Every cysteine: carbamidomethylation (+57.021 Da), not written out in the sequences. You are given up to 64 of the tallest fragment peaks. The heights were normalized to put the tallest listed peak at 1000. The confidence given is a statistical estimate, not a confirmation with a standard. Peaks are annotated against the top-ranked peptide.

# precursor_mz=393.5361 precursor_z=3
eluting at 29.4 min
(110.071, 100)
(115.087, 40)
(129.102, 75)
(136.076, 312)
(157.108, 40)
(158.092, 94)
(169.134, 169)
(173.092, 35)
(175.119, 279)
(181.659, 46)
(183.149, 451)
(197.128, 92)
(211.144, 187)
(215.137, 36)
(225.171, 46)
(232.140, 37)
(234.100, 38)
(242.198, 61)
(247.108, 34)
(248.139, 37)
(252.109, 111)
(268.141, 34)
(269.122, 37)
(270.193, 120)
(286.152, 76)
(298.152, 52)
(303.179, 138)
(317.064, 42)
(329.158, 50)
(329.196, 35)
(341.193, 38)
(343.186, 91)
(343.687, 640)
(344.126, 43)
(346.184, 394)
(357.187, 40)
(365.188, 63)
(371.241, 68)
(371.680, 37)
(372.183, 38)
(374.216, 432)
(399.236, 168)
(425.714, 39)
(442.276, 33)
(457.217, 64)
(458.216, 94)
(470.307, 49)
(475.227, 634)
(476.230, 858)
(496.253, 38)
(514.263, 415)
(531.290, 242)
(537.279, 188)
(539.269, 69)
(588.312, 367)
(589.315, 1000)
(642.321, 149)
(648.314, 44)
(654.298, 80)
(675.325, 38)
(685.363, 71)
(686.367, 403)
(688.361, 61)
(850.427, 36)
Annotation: y1 +R 175.119 | y2 +Q 303.179 | y3 +A 374.216 | y4 +Y 537.279 | b2 +RL 270.193 | b3 +E 399.236 | b4 +D 514.263 | b5 +Q 642.321 | y1-H2O 157.108 | y1-NH3 158.092 | y2-NH3 286.152 | y3-NH3 357.187 | y5-NH3 648.314 | b4-H2O 496.253 | a2 242.198 | a3 371.241 | immonium Y 136.076
Rank 1: RLEDQYAQR
Confidence: 99%
Formula: C49H79N17O17
Mass error: +2.1 ppm
Matched intensity: 27%
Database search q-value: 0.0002
Taxon: Mycobacterium tuberculosis
Neutral mass: 1177.586 Da
Likely co-fragmented peptide: VPLEGGGR, 2+, precursor 392.72. Ions: b2 197.128 | y2 232.140 | y4 346.184 | y5 475.227 | y6 588.312 | y7 685.363

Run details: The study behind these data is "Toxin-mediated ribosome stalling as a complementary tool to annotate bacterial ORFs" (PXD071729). Species: Mycobacterium tuberculosis H37Rv. Enzymatic digestion was performed using trypsin. These spectra were measured on Orbitrap Eclipse.